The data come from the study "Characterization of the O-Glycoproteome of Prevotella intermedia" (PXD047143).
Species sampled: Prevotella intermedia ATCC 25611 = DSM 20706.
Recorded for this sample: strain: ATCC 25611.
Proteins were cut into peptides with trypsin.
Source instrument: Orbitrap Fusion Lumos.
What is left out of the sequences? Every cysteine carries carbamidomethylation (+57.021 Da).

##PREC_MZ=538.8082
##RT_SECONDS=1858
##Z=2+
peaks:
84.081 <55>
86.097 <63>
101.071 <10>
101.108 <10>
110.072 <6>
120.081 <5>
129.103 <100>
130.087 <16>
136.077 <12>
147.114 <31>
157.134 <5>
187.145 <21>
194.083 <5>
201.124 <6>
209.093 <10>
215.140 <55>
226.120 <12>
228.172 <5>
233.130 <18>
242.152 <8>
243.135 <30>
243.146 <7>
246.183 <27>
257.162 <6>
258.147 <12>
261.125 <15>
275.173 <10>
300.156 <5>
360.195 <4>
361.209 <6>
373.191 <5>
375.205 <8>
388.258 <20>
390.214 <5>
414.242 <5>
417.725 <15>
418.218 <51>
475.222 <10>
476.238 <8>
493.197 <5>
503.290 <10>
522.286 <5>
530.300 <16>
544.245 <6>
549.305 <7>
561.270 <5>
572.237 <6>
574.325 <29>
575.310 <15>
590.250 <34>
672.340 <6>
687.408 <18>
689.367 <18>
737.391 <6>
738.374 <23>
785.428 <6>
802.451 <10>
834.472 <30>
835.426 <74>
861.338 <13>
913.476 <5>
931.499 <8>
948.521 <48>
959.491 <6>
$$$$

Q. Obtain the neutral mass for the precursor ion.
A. Result 1075.602 Da; calc: (m/z − 1.00728) × 2.

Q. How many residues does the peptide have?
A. Residue count: 9.

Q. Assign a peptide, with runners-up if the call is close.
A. KNFLADLQK - 99%

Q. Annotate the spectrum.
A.
imm K-NH3	84.081
imm L/I	86.097
imm Q	101.071
a1	101.108
imm F	120.081
y1-H2O	129.103
y1-NH3	130.087
y1	147.114
b2-NH3	226.120
b2	243.146
y2-H2O	257.162
y2-NH3	258.147
y2	275.173
int LAD	300.156
b3-NH3	373.191
int NFL	375.205
y3	388.258
b3	390.214
y4	503.290
precursor-NH3^2	530.300
y5	574.325
b6-NH3	672.340
y6	687.408
b6	689.367
b7-NH3	785.428
b7	802.451
y7	834.472
b8-NH3	913.476
y8-NH3	931.499
y8	948.521